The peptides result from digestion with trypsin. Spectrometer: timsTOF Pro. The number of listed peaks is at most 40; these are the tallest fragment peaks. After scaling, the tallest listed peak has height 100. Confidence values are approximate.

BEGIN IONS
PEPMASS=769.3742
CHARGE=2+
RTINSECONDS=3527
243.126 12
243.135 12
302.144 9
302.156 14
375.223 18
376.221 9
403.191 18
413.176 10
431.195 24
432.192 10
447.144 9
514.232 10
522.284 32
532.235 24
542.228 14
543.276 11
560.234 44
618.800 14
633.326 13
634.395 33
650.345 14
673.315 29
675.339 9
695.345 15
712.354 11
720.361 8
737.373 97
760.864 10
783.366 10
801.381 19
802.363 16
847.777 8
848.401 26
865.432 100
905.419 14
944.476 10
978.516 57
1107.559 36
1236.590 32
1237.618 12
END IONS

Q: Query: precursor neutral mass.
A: Subtract 1.00728 from the m/z and multiply the result by 2: 1536.734 Da.

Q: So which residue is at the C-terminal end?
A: That is lysine (K).

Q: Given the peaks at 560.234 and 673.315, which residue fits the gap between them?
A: A difference of 113.081 is observed; it matches leucine or isoleucine (L/I), residue mass 113.084.

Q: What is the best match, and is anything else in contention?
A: MGLEELQSQFDLK
Match probability: 0.99

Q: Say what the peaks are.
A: 302.156 b3 | 375.223 y3 | 413.176 b4-H2O | 431.195 b4 | 522.284 y4 | 532.235 a5 | 542.228 b5-H2O | 560.234 b5 | 618.800 y10++ | 633.326 y5-NH3 | 650.345 y5 | 673.315 b6 | 675.339 y11++ | 695.345 y12-NH3++ | 720.361 y6-NH3 | 737.373 y6 | 760.864 prec-NH3++ | 783.366 b7-H2O | 801.381 b7 | 848.401 y7-NH3 | 865.432 y7 | 978.516 y8 | 1107.559 y9 | 1236.590 y10

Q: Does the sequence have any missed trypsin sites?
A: Missed cleavages: none.

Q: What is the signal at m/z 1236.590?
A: The peak at m/z 1236.590 is y10: the last 10 residues (EELQSQFDLK), charge 1+.

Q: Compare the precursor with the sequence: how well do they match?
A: Theory gives m/z 769.3820; the error is then -10.1 ppm.